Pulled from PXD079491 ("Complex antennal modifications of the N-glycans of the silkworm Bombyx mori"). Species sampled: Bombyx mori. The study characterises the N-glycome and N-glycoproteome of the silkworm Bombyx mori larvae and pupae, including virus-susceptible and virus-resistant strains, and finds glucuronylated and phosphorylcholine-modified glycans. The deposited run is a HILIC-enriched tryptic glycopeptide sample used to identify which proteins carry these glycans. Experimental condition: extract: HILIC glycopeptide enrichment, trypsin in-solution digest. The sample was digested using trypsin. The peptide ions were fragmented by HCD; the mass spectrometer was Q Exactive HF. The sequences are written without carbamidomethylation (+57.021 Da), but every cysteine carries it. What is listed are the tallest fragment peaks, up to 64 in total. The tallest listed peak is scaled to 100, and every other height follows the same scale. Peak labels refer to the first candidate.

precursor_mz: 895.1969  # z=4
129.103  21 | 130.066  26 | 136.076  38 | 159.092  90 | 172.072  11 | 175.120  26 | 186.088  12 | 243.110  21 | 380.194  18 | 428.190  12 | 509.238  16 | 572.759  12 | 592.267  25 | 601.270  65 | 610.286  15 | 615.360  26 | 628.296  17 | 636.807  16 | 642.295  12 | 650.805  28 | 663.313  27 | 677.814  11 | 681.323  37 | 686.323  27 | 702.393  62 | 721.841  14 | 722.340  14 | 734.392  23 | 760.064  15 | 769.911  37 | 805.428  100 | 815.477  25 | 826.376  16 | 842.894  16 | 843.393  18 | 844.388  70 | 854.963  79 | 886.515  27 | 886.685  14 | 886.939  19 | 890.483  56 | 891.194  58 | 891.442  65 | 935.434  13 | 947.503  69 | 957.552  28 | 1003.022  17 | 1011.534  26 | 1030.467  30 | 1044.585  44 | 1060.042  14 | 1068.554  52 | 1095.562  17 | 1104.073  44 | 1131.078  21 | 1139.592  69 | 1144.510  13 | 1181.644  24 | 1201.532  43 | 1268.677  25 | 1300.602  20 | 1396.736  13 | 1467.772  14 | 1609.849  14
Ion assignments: y18^2 805.428; imm W 159.092; y19^2 854.963; b7 844.388; y25^2 1139.592; y21^2 947.503; b10^2 601.270; y8 702.393; y20^2 890.483; y23^2 1068.554; y12 1044.585; y24^2 1104.073; b10 1201.532; imm Y 136.076; b6 681.323; y17^2 769.911; b8 1030.467; b11^2 650.805; y11 957.552; b12^2 686.323; y10 886.515; b6-18 663.313; y22^2 1011.534; y1 175.120; y7 615.360; y14 1268.677; y9 815.477; y13 1181.644; y16^2 734.392; int NQ 243.110; y25-17^2 1131.078; b11 1300.602; b15^2 iso1 843.393; b3 380.194; y22-17^2 1003.022; y24-17^2 1095.562; b15^2 842.894; b4 509.238; b7-18 826.376; y25^3 760.064; b5 610.286; b13^2 iso1 722.340; b13^2 721.841; y23-17^2 1060.042; y16 1467.772; y18 1609.849; y15 1396.736; b9 1144.510; b17^2 935.434; int AN 186.088; b11-17^2 642.295; int ANQN 428.190; b9^2 572.759; int NG 172.072; b12-17^2 677.814
Peptide call: EIHETAYWNGVAANQNAVAAAQSHSAAISGAAAAVR
Confidence in the match: firm, 98%
Other possibilities: none
Mods: none
Chemical formula: C153H237N49O51
Theoretical neutral mass: 3576.7458 Da
Intensity explained: 87%
Protein: Putative cuticle protein (BmorCPH4, C0H6G0)
Protein positions: 78-113
Protein's organism: Bombyx mori
Precursor neutral mass: 3576.758 Da
Residues the ladder does not order: E1-H3, G30-V35